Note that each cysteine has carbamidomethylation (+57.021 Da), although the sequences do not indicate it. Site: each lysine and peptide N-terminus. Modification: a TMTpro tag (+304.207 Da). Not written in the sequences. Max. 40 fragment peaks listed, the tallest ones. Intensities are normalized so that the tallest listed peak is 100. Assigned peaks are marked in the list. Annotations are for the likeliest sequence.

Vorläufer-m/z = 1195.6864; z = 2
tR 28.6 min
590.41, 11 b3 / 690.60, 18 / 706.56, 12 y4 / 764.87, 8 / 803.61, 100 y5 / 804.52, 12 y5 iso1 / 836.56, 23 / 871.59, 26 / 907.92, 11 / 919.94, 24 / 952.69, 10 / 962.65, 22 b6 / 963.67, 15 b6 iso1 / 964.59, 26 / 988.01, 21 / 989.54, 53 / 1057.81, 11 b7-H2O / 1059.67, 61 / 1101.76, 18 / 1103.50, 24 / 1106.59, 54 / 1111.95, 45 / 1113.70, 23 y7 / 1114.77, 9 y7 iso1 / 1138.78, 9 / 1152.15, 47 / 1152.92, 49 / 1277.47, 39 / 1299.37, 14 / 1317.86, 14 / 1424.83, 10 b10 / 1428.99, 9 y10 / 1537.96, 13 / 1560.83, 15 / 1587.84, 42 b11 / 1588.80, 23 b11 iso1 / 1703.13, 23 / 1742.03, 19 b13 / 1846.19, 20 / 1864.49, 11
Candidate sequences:
- ATLVCLISDFYPGVVK - high
Molecular formula: C99[13C]14H182N20[15N]4O29S | Monoisotopic mass: 2389.3576 Da | Intensity explained: 32% | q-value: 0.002 | Residues whose order the peaks leave open: A1-L3, V4-L6, I7-D9, V14-K16

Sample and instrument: The sample was sourced from Macaca mulatta. The sample: run type: fraction series; material: seminal fluid; mixed conditions: pre-THC, moderate THC, heavy THC and post-discontinuation samples plus pooled reference. Digestion of the proteins employed trypsin. Note that the instrument was Orbitrap Fusion. Fragment masses are of low resolution, good to about 0.5 m/z.